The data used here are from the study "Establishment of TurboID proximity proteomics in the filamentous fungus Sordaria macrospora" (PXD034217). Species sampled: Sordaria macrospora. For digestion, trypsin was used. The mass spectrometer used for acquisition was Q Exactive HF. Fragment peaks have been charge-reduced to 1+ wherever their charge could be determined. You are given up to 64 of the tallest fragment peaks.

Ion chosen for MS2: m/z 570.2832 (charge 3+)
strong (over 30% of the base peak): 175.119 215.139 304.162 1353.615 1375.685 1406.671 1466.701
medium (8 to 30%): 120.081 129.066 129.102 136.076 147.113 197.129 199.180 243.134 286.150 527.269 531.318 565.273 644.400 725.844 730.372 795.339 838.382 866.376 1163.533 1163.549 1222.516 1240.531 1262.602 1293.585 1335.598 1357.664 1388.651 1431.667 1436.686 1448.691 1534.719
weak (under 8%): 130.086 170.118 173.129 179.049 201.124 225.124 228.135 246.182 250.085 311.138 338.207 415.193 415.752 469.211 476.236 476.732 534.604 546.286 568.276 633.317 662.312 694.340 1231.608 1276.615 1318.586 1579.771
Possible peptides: unassigned
Precursor neutral mass: 1707.828 Da